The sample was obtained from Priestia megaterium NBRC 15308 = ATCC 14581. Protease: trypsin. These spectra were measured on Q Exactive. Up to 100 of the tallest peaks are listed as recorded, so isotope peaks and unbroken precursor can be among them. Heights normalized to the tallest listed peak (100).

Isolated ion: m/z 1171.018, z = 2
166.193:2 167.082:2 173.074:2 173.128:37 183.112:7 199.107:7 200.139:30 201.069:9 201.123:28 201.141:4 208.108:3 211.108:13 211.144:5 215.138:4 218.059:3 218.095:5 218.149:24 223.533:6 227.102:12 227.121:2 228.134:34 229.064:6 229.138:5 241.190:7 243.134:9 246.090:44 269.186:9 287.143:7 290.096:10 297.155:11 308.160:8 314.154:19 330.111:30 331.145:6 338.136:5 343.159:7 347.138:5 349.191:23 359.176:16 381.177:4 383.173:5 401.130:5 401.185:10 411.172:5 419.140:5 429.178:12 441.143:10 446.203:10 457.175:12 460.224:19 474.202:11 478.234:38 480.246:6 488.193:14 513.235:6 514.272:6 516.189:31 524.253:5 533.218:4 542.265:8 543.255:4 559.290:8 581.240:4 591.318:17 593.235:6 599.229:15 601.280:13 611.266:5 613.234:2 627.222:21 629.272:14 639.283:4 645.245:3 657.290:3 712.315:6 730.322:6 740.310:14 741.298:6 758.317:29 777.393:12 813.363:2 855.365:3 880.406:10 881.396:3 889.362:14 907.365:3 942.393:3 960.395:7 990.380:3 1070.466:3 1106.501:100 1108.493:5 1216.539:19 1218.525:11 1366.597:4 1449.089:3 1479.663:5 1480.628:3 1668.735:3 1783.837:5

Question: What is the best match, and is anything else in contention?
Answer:
1. SLMNLDSTNMQPECWIEMAK (confidence 0.99)

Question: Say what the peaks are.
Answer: 218.149 = y2 +AK; 349.191 = y3 +M; 478.234 = y4 +E; 591.318 = y5 +I; 777.393 = y6 +W; 880.406 = y7 +C; 1106.501 = y9 +PE; 201.123 = b2 +SL; 446.203 = b4 +MN; 559.290 = b5 +L; 200.139 = y2-H2O; 460.224 = y4-H2O; 1216.539 = y10-H2O; 183.112 = b2-H2O; 314.154 = b3-H2O; 429.178 = b4-NH3; 542.265 = b5-NH3; 657.290 = b6-NH3; 1218.525 = b11-NH3; 173.128 = a2; 330.111 = int PEC; 343.159 = int NLD; 347.138 = int TNM; 359.176 = int LMN; 401.130 = int ECW-H2O; 419.140 = int ECW; 474.202 = int MNLD; 516.189 = int PECW; 629.272 = int PECWI; 758.317 = int PECWIE; 201.141 = y2-H2O isotope

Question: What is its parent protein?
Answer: asparaginase (BG04_10, A0A0B6AEN3), residues 48 to 67.